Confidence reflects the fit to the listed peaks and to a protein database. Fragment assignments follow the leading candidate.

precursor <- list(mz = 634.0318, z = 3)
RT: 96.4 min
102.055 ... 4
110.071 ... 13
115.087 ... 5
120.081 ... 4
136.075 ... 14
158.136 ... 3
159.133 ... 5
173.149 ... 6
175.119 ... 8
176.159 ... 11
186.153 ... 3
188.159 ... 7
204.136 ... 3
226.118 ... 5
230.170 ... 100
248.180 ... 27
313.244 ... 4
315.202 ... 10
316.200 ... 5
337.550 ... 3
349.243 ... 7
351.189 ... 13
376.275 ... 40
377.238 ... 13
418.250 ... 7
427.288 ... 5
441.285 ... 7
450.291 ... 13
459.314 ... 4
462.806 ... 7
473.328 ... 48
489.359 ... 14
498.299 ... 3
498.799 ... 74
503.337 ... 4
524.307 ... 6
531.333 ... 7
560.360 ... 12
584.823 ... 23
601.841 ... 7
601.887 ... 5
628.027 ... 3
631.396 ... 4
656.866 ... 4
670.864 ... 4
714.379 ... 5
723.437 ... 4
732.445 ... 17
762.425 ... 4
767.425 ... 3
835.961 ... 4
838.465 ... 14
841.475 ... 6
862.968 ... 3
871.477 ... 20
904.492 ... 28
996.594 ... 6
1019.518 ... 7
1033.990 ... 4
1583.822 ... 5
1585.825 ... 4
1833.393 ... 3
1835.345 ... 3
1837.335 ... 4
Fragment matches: 230.170 is tag ion | 498.799 is b(4) 2+ | 473.328 is y(2) | 376.275 is y(1) | 904.492 is y(7) | 584.823 is b(6) 2+ | 732.445 is y(5) | 377.238 is b(1) | 560.360 is y(3) | 349.243 is a(1) | 441.285 is b(3) 2+ | 1019.518 is y(8) | 996.594 is b(4) | 524.307 is b(2) | 714.379 is b(9) 2+ | 316.200 is y(4) 2+ | 670.864 is b(8) 2+ | 120.081 is imm F | 762.425 is y(10) 2+ | 631.396 is y(4) | 628.027 is p-H2O 3+
Assignment: [+229.1629]-FFK[+229.1629]N[+0.9840]GDTASPK[+229.1629]
P(correct): 99%
Modified residues: a TMT 6/10/11-plex tag on the N-terminus, a TMT 6/10/11-plex tag on K3, deamidation on N4 and a TMT 6/10/11-plex tag on K11
Theoretical neutral mass: 1899.0710 Da
Explained intensity: 58%
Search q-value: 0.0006
Species: Mus musculus
Observed mass: 1899.074 Da

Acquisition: Material from Mus musculus was analysed. Sample details: material: primary lung fibroblasts; tmt channels: control, hypoosmotic, hyperosmotic, low temperature, high temperature (duplicates) mixed in one run. The digestion used trypsin. Spectra were recorded on Q Exactive using HCD fragmentation.